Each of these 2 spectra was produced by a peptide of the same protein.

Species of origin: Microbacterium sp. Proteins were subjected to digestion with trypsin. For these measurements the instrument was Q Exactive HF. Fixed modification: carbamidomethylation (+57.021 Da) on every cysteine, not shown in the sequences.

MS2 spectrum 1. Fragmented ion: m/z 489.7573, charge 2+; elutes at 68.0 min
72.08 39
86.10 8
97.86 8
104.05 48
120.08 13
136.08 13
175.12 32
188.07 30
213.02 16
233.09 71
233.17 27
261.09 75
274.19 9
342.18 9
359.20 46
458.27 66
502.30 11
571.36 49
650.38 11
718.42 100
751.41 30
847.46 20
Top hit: MEFIVPSR, almost certain
Fragment assignments: [(718.42, "y6"), (261.09, "b2"), (233.09, "a2"), (458.27, "y4"), (571.36, "y5"), (104.05, "M immonium"), (359.20, "y3"), (72.08, "V immonium"), (175.12, "y1"), (847.46, "y7"), (120.08, "F immonium"), (342.18, "y3-NH3"), (86.10, "L/I immonium")]

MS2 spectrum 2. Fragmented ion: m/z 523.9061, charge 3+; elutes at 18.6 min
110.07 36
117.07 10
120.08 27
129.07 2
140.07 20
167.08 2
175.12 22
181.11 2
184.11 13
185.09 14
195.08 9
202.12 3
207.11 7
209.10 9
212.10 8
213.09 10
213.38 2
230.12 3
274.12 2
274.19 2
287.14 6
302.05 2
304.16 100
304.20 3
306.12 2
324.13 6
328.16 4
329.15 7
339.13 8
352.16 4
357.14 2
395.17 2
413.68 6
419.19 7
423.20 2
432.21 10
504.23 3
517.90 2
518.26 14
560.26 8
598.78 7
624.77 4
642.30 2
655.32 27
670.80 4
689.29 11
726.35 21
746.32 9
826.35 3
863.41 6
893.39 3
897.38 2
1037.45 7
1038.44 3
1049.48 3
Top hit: QTGSFGEHAHVDER, almost certain
Fragment assignments: [(304.16, "y2"), (110.07, "H immonium"), (120.08, "F immonium"), (655.32, "y5"), (175.12, "y1"), (726.35, "y6"), (518.26, "y4"), (689.29, "b7-H2O"), (213.09, "b2-NH3"), (432.21, "y7++"), (209.10, "internal HA"), (212.10, "b2-H2O"), (560.26, "b6-H2O"), (419.19, "y3"), (598.78, "y10++"), (324.13, "internal GEH"), (413.68, "b8-H2O++"), (863.41, "y7"), (287.14, "b3"), (624.77, "b12-H2O++"), (670.80, "y12++"), (328.16, "y5++"), (352.16, "internal HVD"), (202.12, "a2"), (1049.48, "y9"), (826.35, "b8-H2O"), (230.12, "b2"), (517.90, "parent-H2O+++"), (897.38, "b9-H2O"), (642.30, "y11++"), (395.17, "internal GEHA"), (423.20, "y7-H2O++"), (306.12, "internal GEH-H2O"), (357.14, "b4-NH3"), (181.11, "internal HA-CO")]

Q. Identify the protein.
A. Translational GTPase TypA (typA, A0ACD4B2Q7, Microbacterium maritypicum).

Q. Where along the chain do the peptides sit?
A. QTGSFGEHAHVDER (32-45), MEFIVPSR (466-473).

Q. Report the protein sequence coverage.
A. The coverage comes to 22 of 637 residues, or 3%.